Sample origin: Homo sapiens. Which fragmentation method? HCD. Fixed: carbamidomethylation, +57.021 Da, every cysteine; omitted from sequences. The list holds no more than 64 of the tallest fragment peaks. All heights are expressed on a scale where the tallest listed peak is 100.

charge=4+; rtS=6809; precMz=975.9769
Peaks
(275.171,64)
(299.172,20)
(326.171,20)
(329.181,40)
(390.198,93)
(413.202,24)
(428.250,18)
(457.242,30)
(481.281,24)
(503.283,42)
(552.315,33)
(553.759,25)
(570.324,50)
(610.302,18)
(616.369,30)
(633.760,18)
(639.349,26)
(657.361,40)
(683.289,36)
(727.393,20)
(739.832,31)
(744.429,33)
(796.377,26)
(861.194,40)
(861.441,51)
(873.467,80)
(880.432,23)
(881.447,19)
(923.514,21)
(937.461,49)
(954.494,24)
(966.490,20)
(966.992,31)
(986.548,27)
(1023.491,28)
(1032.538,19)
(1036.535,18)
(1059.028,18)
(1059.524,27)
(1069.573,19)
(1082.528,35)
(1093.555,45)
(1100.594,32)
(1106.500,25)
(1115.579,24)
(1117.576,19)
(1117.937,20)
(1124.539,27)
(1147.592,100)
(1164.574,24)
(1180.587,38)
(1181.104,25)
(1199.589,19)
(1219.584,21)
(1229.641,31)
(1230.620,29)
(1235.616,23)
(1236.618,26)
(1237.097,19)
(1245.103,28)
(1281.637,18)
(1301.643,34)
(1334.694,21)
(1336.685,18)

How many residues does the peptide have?
Residue count: 35.

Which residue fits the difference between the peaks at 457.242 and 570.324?
Gap of 113.082 observed, consistent with residue mass 113.084 for leucine or isoleucine (L/I).

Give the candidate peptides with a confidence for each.
1. ASVAQLSPLDSETLENEANNIKM[Oxidation]EAENLEQLIDQK, probability 99%

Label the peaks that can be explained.
ion	m/z
y2 +QK	275.17
y3 +D	390.20
y4 +I	503.28
y5 +L	616.37
y6 +Q	744.43
y7 +E	873.47
y8 +L	986.55
y9 +N	1100.59
y10 +E	1229.64
y16 2+	966.49
y18 2+ +AN	1059.03
y20 2+ +NE	1180.59
y21 2+ +E	1245.10
y22 2+ +L	1301.64
b4	329.18
b5 +Q	457.24
b6 +L	570.32
b7 +S	657.36
b11	1069.57
b23 2+	1236.62
y6-NH3	727.39
b6-H2O	552.32
b7-H2O	639.35
b13-H2O	1281.64
int VAQ	299.17
int PLD	326.17
int SPLD	413.20
y16 2+ iso1	966.99
y18 2+ iso1	1059.52